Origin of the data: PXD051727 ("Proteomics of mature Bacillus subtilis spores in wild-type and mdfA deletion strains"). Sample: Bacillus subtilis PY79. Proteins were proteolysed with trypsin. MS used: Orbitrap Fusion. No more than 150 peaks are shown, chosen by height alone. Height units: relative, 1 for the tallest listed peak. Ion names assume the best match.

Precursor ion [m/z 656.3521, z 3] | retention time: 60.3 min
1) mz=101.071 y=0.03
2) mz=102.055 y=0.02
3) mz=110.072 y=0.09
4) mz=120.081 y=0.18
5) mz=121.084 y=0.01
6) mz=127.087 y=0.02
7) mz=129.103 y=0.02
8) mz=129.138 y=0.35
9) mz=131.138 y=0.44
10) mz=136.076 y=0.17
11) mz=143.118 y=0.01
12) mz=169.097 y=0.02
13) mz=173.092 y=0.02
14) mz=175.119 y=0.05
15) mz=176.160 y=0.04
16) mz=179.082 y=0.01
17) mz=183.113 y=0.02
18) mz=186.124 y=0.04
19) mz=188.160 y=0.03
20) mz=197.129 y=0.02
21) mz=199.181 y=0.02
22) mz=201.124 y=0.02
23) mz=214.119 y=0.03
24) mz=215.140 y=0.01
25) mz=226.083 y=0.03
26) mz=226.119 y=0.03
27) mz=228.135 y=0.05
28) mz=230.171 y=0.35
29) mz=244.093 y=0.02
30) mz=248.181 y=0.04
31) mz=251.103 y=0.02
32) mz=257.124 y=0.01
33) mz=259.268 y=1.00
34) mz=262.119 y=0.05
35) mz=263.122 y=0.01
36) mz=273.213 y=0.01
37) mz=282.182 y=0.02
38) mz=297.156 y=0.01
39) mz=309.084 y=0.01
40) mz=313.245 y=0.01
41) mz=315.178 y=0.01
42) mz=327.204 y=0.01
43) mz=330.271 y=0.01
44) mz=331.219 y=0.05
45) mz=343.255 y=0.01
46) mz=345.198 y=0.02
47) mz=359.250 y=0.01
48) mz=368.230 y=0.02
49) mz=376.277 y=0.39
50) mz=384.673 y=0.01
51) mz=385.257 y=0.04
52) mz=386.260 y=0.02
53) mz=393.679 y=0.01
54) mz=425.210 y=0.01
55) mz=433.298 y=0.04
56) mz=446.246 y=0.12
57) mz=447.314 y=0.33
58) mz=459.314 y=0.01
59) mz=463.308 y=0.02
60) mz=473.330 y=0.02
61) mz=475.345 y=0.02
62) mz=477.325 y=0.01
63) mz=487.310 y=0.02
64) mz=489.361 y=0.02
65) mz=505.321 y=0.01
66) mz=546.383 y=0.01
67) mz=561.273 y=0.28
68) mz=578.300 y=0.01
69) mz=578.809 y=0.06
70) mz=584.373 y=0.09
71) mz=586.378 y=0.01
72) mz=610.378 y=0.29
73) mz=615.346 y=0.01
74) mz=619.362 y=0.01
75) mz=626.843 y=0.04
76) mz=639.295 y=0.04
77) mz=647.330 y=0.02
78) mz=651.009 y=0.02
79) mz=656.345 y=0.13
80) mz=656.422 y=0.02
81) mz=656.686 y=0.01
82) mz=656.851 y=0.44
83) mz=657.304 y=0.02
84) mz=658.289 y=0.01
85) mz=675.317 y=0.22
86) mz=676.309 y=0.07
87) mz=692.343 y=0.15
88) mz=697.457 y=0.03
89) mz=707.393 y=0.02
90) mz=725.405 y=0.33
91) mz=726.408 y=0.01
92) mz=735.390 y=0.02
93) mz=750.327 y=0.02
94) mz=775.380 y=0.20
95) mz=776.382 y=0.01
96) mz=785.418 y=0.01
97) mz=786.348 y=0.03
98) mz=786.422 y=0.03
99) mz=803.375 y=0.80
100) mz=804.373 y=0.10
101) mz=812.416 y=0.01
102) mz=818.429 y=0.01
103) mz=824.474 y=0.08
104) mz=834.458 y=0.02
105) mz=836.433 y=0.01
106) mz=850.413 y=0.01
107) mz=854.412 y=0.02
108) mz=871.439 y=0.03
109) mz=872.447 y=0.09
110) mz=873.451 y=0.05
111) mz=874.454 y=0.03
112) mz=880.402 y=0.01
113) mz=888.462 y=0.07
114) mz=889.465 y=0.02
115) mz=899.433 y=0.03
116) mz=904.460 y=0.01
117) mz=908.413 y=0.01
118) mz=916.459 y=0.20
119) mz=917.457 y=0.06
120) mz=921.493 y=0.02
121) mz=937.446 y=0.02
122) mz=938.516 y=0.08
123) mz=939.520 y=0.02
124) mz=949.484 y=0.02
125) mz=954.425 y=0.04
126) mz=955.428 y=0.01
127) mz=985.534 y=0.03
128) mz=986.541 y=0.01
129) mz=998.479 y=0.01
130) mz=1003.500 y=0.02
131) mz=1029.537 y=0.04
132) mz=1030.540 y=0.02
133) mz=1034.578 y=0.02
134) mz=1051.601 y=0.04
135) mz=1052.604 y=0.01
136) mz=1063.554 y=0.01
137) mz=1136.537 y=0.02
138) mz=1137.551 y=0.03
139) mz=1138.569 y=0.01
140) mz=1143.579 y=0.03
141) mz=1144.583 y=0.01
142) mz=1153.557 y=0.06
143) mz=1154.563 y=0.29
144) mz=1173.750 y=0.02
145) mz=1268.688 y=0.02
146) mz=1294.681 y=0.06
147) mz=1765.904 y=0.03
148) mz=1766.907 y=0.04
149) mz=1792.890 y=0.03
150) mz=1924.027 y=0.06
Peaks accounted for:
* 376.28 = y1 +K(+229.16)
* 447.31 = y2 +A
* 610.38 = y3 +Y
* 725.41 = y4 +D
* 824.47 = y5 +V
* 938.52 = y6 +N
* 1051.60 = y7 +L
* 331.22 = b1 +(+229.16)-T
* 446.25 = b2 +D
* 561.27 = b3 +D
* 675.32 = b4 +N
* 803.38 = b5 +Q
* 916.46 = b6 +I
* 1029.54 = b7 +L
* 1143.58 = b8 +N
* 359.25 = y1-NH3
* 707.39 = y4-H2O
* 921.49 = y6-NH3
* 1034.58 = y7-NH3
* 658.29 = b4-NH3
* 786.35 = b5-NH3
* 899.43 = b6-NH3
* 775.38 = a5
* 888.46 = a6
* 186.12 = int(NV-CO)
* 214.12 = int(NV)
* 228.14 = int(LN)
* 327.20 = int(LNV)
* 101.07 = Q immonium
* 136.08 = Y immonium
* 230.17 = cleaved tag
* 129.14 = tag reporter
* 131.14 = tag reporter
* 726.41 = y4 isotope
* 776.38 = a5 isotope
* 804.37 = b5 isotope
* 889.47 = a6 isotope
* 917.46 = b6 isotope
* 939.52 = y6 isotope
* 1030.54 = b7 isotope
* 1052.60 = y7 isotope
* 1144.58 = b8 isotope
First choice: (+229.16)-TDDNQILNVDYAK(+229.16)
P(correct): 0.99
Elemental formula: C80[13C]8H141N19[15N]2O29; Calculated monoisotopic mass: 1966.0413 Da; Precursor mass error: -3.5 ppm; Bonds covered: 12 of 12; Precursor neutral mass: 1966.034 Da; Order taken from the database: none